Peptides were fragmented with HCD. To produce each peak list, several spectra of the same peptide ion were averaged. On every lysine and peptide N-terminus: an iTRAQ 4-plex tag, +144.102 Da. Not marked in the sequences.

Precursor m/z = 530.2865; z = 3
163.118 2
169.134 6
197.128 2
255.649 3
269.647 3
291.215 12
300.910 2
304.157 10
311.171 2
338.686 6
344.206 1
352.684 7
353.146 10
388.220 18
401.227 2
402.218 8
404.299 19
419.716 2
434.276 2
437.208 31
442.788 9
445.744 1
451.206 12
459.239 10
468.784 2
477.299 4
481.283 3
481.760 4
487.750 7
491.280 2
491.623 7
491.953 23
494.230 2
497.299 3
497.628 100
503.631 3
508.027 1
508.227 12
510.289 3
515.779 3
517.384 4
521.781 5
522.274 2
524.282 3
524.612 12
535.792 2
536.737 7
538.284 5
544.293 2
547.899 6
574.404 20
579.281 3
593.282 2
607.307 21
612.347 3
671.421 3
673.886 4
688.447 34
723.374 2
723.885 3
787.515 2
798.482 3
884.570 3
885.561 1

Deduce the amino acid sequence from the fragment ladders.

From precursor m/z 530.2865 and charge 3+, the neutral mass comes to 1587.838 Da.

Here is the y series, read from the C-terminus and starting from water plus a proton (19.018):
y1 291.215: +272.197 = K(+144.10)
y2 404.299: +113.084 = L/I
y3 517.384: +113.085 = L/I
y4 574.404: +57.020 = G
y5 688.447: +114.043 = N
y6 787.515: +99.068 = V
y7 884.570: +97.055 = P
From: last y ion; to: whole peptide (MH+); difference: 704.27 = a gap (residues unknown)

We read the b series from the N-terminus, starting from a proton (1.007):
b2 344.206: +343.199 = a gap, perhaps A + Q, after taking off the terminal +144.10
b3 401.227: +57.021 = G
b4 538.284: +137.057 = H

Across the two ladders, b 538.284 to the complement of y 884.570: 167.00 = S(+79.97)

These singly charged ions give only part of the sequence: <gap 343.199>GHS[+79.9663]PVNGLLK. Any L could be I.

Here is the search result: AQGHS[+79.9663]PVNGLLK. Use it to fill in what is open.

The gap of 343.199 is [+144.1021]-AQ, calculated 343.198.
Peptide mass: 1587.838 Da (calculated).

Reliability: high, 99%
Fragment annotation: PV-28 internal 169.134 | PV internal 197.128 | b4(2+) 269.647 | y1 291.215 | b5-98(2+) 304.157 | PVN internal 311.171 | b2 344.206 | b6-98(2+) 352.684 | b5(2+) 353.146 | b3 401.227 | b7-98(2+) 402.218 | y2 404.299 | y7-17(2+) 434.276 | y7(2+) 442.788 | b7(2+) 451.206 | b8-98(2+) 459.239 | y8-98(2+) 477.299 | PVNGL internal 481.283 | b9-98(2+) 487.750 | parent-98(3+) 497.628 | b8(2+) 508.227 | a4 510.289 | y3 517.384 | parent-18(3+) 524.282 | parent-17(3+) 524.612 | b9(2+) 536.737 | b4 538.284 | b10-98(2+) 544.293 | y4 574.404 | b10(2+) 593.282 | b5-98 607.307 | y5-17 671.421 | y5 688.447 | y6 787.515 | y7 884.570 | y7 iso1 885.561